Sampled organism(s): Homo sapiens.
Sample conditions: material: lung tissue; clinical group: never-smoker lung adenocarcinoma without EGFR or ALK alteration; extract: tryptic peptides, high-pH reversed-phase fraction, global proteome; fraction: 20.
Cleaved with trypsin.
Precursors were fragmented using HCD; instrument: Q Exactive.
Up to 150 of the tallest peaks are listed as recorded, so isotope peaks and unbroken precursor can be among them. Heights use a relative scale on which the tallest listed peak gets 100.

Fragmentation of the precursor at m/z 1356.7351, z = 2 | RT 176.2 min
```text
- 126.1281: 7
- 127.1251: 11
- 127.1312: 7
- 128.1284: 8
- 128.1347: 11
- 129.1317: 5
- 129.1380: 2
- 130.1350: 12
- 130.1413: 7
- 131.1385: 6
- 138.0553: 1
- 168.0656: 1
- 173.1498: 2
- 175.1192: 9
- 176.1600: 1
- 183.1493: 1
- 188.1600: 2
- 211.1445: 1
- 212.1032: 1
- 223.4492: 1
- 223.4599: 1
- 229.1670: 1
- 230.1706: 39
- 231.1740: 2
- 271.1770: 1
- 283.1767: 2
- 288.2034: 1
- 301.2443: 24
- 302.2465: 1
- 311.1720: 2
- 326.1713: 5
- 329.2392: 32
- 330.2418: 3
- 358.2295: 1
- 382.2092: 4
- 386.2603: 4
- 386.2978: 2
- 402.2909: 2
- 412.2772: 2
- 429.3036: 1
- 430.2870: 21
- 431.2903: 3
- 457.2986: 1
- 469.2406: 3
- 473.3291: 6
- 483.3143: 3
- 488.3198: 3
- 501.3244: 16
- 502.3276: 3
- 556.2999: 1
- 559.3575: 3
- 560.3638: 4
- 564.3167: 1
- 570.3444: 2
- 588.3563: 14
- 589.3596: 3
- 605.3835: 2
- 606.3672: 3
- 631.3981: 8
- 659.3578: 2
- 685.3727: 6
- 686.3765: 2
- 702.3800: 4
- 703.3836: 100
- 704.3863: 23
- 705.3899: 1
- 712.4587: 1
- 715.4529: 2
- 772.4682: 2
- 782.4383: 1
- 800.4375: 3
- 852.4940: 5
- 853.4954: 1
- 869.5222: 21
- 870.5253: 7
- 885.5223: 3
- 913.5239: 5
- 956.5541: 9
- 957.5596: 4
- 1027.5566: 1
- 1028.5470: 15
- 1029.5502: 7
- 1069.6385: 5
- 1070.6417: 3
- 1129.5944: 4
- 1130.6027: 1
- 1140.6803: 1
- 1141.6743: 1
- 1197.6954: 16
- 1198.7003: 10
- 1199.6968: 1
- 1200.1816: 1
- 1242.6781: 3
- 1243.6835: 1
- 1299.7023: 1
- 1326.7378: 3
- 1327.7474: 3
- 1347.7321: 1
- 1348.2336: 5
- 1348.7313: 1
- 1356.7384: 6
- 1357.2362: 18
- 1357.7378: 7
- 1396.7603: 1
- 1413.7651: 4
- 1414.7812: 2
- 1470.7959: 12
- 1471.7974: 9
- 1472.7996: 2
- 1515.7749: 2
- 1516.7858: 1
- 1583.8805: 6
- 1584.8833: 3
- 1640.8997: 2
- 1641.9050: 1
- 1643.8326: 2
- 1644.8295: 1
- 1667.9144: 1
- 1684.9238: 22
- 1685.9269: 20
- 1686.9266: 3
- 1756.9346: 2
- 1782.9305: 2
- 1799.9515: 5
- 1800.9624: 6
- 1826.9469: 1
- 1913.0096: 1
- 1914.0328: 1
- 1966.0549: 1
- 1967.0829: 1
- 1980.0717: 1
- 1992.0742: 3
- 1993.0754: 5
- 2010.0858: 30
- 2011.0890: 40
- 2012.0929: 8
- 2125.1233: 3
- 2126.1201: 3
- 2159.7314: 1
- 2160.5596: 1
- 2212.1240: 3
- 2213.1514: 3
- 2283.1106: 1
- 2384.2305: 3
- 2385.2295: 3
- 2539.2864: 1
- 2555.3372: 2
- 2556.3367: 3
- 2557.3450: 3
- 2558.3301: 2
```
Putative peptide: (+229.16)-VTASDPLDTLGSEGALSPGGVASLLR, firm
PTMs: a TMT 6/10/11-plex tag on the N-terminus
Molecular formula: C114[13C]4H199N30[15N]O41
Mass error: +0.4 ppm
Intensity explained: 91%
Backbone bonds with an ion: 23 of 25
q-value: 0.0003
Precursor neutral mass: 2711.456 Da
Peak labels: tag reporter (126.13), tag reporter (127.13), tag reporter (127.13), tag reporter (128.13), tag reporter (128.13), tag reporter (129.13), tag reporter (129.14), tag reporter (130.14), tag reporter (130.14), tag reporter (131.14), y1 (175.12), internal PL-CO (183.15), internal PL (211.14), internal PGG (212.10), whole tag (230.17), whole tag isotope (231.17), y2-NH3 (271.18), y2 (288.20), a1 (301.24), a1 isotope (302.25), internal PGGV (311.17), internal DPL (326.17), b1 (329.24), b1 isotope (330.24), internal PGGVA (382.21), a2 (402.29), b2-H2O (412.28), b2 (430.29), b2 isotope (431.29), internal PGGVAS (469.24), a3 (473.33), b3-H2O (483.31), y4 (488.32), b3 (501.32), b3 isotope (502.33), y5 (559.36), a4 (560.36), b4-H2O (570.34), b4 (588.36), b4 isotope (589.36), b5-H2O (685.37), b5-H2O isotope (686.38), b5 (703.38), b5 isotope (704.39), b5 2nd isotope (705.39), y7 (715.45), y8 (772.47), b6 (800.44), y9-NH3 (852.49), y9-NH3 isotope (853.50), y9 (869.52), y9 isotope (870.53), a7 (885.52), b7 (913.52), y10 (956.55), y10 isotope (957.56), b8 (1028.55), b8 isotope (1029.55), y11 (1069.64), y11 isotope (1070.64), b9 (1129.59), b9 isotope (1130.60), y12 (1140.68), y12 isotope (1141.67), y13 (1197.70), y13 isotope (1198.70), y13 2nd isotope (1199.70), b10 (1242.68), b10 isotope (1243.68), b11 (1299.70), y14 (1326.74), y14 isotope (1327.75), precursor-H2O++ (1347.73), precursor-NH3++ (1348.23), precursor-NH3++ isotope (1348.73), precursor++ (1356.74), precursor++ isotope (1357.24), precursor++ 2nd isotope (1357.74), y15 (1413.77), y16 (1470.80), y16 isotope (1471.80), y16 2nd isotope (1472.80), b13 (1515.77), b13 isotope (1516.79), y17 (1583.88), y17 isotope (1584.88), b15 (1643.83), b15 isotope (1644.83), y18 (1684.92), y18 isotope (1685.93), y18 2nd isotope (1686.93), b16 (1756.93), y19-NH3 (1782.93), y19 (1799.95), y19 isotope (1800.96), y21-H2O (1992.07), y21-NH3 (1993.08), y21 (2010.09), y21 isotope (2011.09), y21 2nd isotope (2012.09), y22 (2125.12), y22 isotope (2126.12), y25 (2384.23), y25 isotope (2385.23)